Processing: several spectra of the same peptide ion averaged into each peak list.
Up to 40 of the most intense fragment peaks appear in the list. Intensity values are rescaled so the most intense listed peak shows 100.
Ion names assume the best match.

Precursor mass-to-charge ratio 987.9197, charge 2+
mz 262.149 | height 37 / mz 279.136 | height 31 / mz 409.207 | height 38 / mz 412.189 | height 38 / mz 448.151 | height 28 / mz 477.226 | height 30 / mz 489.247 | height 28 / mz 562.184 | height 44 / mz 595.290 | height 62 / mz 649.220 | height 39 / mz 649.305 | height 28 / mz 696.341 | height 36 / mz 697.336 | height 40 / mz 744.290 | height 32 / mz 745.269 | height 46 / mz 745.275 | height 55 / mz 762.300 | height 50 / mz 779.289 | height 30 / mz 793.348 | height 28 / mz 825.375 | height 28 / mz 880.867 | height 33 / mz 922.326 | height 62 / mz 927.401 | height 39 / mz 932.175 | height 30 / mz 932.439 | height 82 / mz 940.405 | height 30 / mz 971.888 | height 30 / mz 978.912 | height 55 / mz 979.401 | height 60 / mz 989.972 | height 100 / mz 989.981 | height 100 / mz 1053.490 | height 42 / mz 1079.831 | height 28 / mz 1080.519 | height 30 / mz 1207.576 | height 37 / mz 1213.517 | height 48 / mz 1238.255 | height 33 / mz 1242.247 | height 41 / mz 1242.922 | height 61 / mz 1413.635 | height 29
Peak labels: {"y2 +SR": 262.149, "y3 +F": 409.207, "y4 +W": 595.290, "y5 +T": 696.341, "y6 +E": 825.375, "y7 +D": 940.405, "y8 +L": 1053.490, "y9 +C(+57.02)": 1213.517, "y11 +SL": 1413.635, "b5": 448.151, "b6 +N": 562.184, "b7 +S": 649.220, "b8 +L": 762.300, "b9 +C(+57.02)": 922.326, "b8-H2O": 744.290, "b8-NH3": 745.275, "p-H2O 2+": 978.912, "p-NH3 2+": 979.401}
Shortlist:
1. SGDMGNSLC(+57.02)LDETWFSR, 99%
Mods: carbamidomethylation on C9
Formula: C82H123N23O30S2
Calculated mass: 1973.8248 Da
Backbone bonds with an ion: 11 of 16
Order taken from the database: S1-G5, S16-R17

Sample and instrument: Derived from Zea mays. How were the ions fragmented? By CID.